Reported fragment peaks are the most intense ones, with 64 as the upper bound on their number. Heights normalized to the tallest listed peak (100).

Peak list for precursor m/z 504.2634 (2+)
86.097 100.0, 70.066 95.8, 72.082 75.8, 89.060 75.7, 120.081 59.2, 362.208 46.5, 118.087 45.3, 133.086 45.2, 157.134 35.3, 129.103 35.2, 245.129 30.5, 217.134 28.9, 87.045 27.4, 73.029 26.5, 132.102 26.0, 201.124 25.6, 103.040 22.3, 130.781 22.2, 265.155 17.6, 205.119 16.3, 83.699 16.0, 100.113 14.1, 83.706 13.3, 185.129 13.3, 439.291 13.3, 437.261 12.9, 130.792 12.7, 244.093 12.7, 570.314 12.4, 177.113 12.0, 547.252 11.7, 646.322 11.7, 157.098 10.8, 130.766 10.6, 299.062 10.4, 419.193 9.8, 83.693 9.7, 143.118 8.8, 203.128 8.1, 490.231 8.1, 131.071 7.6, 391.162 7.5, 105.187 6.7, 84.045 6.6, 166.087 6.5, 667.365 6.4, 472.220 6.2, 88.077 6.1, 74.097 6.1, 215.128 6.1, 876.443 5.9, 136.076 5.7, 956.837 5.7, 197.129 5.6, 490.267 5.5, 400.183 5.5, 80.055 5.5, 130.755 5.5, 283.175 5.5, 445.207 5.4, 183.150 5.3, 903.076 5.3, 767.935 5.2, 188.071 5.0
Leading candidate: GVQDFVPFV
Posterior probability: 0.99
Elemental formula: C49H70N10O13 | Theoretical neutral mass: 1006.5124 Da | Error: -0.1 ppm | Cleavages seen: 6 of 8 | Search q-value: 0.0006 | Protein match: Trafficking protein particle complex subunit 11 (TRAPPC11, Q7Z392) | Residues: 580-588 | Measured neutral mass: 1006.512 Da
Peak assignments:
118.087: y1
265.155: y2
362.208: y3
157.098: b2
400.183: b4
547.252: b5
646.322: b6
129.103: a2
391.162: internal-QDF
490.231: internal-VQDF
70.066: imm P
72.082: imm V
84.045: imm Q-NH3
120.081: imm F

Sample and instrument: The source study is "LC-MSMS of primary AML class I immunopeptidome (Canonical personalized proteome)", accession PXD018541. Taxonomy: Homo sapiens. The study sought tumor-specific antigens for an anti-leukemia vaccine by deep profiling of MHC class I-presented peptides from primary acute myeloid leukemia samples of 19 patients. Immunopeptidomes were searched against personalized canonical proteomes derived from each patient's RNA sequencing. One patient sample was expanded as a xenograft tumor in immunodeficient mice. Experimental condition: material: leukemic blasts; clinical group: acute myeloid leukemia; extract: MHC class I peptides. The experiment did not involve protease digestion of the sample. MS instrument: Q Exactive HF.